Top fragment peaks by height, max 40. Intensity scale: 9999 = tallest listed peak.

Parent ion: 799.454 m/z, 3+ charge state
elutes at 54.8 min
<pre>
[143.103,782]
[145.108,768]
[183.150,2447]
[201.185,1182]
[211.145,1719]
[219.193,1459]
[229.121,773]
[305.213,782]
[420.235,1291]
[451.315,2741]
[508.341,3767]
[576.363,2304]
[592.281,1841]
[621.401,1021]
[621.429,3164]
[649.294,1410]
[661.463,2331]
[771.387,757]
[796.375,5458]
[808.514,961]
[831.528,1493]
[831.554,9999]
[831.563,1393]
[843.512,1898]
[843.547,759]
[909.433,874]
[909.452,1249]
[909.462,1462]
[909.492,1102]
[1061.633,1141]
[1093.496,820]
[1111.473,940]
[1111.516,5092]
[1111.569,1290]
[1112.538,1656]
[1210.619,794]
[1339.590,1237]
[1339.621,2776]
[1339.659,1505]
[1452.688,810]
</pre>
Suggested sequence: (itraq8)-DGDGFLSDVELLPIIGK(itraq8)
Probability correct: 0.99
PTMs: an iTRAQ 8-plex tag on the N-terminus and an iTRAQ 8-plex tag on K17
Molecular formula: C95[13C]14H178N24[15N]2O33
Share of listed intensity explained: 47%
Backbone bonds with an ion: 11 of 16
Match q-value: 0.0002
Measured neutral mass: 2395.340 Da
Residues whose order the peaks leave open: G2-D3, G4-F5, S7-D8, V9-E10, P13-I14
Identified fragments: y1 (451.315) | y2 (508.341) | y3 (621.429) | y5 (831.563) | b1 (420.235) | b3 (592.281) | b5 (796.375) | b6 (909.462) | b8 (1111.516) | b10 (1339.621) | b11 (1452.688) | b8-H2O (1093.496) | int. LP-CO (183.150) | int. LP (211.145) | intact tag (305.213)

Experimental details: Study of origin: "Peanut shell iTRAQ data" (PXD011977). Species of origin: Arachis hypogaea. The sample: run type: fraction series; material: shell; extract: high-pH reversed-phase peptide fraction; itraq channels: mixed treatment conditions. The peptides result from digestion with trypsin. Instrument: TripleTOF 5600.